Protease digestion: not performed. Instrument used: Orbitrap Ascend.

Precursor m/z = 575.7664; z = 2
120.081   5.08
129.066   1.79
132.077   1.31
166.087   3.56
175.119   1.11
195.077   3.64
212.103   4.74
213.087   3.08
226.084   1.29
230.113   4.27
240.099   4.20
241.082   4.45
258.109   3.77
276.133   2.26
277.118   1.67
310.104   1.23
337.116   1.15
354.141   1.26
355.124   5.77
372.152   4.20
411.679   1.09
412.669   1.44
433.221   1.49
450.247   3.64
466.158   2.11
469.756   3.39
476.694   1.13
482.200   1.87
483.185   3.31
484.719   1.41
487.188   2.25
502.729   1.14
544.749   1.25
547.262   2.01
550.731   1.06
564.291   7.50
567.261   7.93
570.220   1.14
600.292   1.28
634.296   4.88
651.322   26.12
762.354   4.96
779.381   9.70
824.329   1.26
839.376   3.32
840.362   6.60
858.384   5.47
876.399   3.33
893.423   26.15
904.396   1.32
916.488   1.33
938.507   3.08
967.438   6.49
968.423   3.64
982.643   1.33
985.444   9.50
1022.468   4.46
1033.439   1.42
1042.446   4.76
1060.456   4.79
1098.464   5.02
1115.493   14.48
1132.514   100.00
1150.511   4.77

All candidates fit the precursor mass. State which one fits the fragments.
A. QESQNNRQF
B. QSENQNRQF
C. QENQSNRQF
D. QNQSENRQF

Candidate C: QENQSNRQF. Matches (b and y ions) = 7 for A, 5 for B, 10 for C and 5 for D.

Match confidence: 0.99
Assigned peaks: 120.081 (Imm-F), 166.087 (y1), 230.113 (a2), 240.099 (b2-H2O), 241.082 (b2-NH3), 258.109 (b2), 276.133 (y2-H2O), 277.118 (y2-NH3), 354.141 (b3-H2O), 355.124 (b3-NH3), 372.152 (b3), 433.221 (y3-NH3), 450.247 (y3), 482.200 (b4-H2O), 483.185 (b4-NH3), 484.719 (b8-NH3^2), 502.729 (y8-H2O^2), 547.262 (y4-NH3), 564.291 (y4), 570.220 (b5-NH3), 634.296 (y5-NH3), 651.322 (y5), 762.354 (y6-NH3), 779.381 (y6), 839.376 (b7-H2O), 840.362 (b7-NH3), 876.399 (y7-NH3), 893.423 (y7), 967.438 (b8-H2O), 968.423 (b8-NH3), 985.444 (b8), 1022.468 (y8)